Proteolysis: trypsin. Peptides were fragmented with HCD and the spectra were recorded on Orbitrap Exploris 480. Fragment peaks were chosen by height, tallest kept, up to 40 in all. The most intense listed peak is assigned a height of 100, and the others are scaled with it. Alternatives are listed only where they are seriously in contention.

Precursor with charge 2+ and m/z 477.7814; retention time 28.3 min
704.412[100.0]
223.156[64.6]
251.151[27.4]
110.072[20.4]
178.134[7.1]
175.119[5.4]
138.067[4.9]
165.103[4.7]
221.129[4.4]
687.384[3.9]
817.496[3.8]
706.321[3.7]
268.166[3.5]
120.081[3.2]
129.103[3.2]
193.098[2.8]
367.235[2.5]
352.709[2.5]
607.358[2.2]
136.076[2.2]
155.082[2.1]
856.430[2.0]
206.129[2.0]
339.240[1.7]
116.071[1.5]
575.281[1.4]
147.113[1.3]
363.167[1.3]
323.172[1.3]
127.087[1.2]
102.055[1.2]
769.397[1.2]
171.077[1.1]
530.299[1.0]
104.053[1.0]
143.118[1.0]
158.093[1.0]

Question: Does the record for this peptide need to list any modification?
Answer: No modification to report.

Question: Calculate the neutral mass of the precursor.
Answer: The neutral mass is 953.548 Da, from (m/z − 1.00728) × 2.

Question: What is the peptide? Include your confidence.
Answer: HIPGLVYR
Match probability: 95%
Other contenders: nothing close

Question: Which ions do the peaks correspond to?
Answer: 110.072 is immonium H | 127.087 is int(PG-CO) | 136.076 is immonium Y | 155.082 is int(PG) | 158.093 is y1-NH3 | 175.119 is y1 | 223.156 is a2 | 251.151 is b2 | 268.166 is int(IPG) | 352.709 is y6(2+) | 367.235 is int(PGLV) | 530.299 is int(PGLVY) | 607.358 is y5 | 687.384 is y6-NH3 | 704.412 is y6 | 817.496 is y7

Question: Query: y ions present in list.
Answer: y1, y5, y6 and y7.

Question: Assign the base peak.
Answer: What appears at m/z 704.412 is y6, namely the last 6 residues (PGLVYR), charge 1+.

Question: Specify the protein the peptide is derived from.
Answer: Alpha-2-HS-glycoprotein (AHSG, A0A8C8WQ10, Panthera leo), residues 21 to 28 (other genes whose proteins hold it: 2).